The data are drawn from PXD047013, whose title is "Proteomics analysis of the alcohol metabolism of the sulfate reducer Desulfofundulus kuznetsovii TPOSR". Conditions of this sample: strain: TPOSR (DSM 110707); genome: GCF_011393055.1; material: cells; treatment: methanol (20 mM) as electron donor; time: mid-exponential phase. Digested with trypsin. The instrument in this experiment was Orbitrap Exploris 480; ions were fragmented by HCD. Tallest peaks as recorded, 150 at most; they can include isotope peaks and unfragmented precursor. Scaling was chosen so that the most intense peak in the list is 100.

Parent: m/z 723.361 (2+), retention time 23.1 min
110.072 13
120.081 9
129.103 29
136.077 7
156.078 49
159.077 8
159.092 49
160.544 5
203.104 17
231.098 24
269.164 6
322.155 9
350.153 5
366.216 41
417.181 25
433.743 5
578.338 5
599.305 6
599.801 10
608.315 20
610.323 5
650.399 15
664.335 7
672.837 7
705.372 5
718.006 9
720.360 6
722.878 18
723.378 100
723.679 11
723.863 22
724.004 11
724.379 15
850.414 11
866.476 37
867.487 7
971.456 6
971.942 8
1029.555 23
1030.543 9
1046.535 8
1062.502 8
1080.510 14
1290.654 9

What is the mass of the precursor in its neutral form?
Neutral mass = 2 × (m/z − 1.00728) = 1444.707 Da.

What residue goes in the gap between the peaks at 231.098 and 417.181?
Observed 186.083, residue mass 186.079, matched to tryptophan (W).

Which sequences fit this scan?
TEWYSEGKVPLH
Conf.: high
Could also be: none

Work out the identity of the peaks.
110.072 -> imm H; 136.077 -> imm Y; 156.078 -> y1+; 159.092 -> imm W; 203.104 -> a2+; 231.098 -> b2+; 269.164 -> y2+; 322.155 -> internal WY-CO; 350.153 -> internal WY; 366.216 -> y3+; 417.181 -> b3+; 433.743 -> y8++; 599.305 -> y10-H2O++; 599.801 -> y10-NH3++; 608.315 -> y10++; 650.399 -> y6+; 664.335 -> y11-NH3++; 672.837 -> y11++; 866.476 -> y8+; 1029.555 -> y9+; 1062.502 -> b9-H2O+; 1080.510 -> b9+; 1290.654 -> b11+